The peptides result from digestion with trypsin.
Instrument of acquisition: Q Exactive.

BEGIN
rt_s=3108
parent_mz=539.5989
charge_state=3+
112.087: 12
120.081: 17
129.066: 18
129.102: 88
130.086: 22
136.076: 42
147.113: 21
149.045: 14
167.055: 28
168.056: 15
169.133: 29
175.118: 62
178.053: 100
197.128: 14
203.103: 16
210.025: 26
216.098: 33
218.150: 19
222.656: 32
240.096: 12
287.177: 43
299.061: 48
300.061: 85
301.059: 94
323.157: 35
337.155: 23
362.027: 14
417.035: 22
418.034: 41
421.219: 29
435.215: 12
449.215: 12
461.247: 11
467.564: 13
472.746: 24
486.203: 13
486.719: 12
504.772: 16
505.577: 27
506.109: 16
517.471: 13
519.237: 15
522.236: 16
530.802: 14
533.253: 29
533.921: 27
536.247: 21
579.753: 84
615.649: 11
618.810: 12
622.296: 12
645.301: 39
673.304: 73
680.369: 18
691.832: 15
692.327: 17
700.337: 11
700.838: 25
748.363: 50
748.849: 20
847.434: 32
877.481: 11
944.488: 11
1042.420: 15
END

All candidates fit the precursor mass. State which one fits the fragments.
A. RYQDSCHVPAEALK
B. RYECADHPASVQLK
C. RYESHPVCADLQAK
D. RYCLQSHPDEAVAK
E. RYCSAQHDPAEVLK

C

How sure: 99%
Assignments: 112.087 -> immonium R-NH3, 129.102 -> y1-H2O, 130.086 -> y1-NH3, 136.076 -> immonium Y, 147.113 -> y1, 218.150 -> y2, 337.155 -> b5++, 421.219 -> a3, 435.215 -> b7++, 449.215 -> b3, 472.746 -> y9++, 486.203 -> int PVCAD, 486.719 -> b8++, 522.236 -> b9++, 533.921 -> precursor-NH3+++, 536.247 -> b4, 579.753 -> b10++, 673.304 -> b5, 748.363 -> y7, 847.434 -> y8, 944.488 -> y9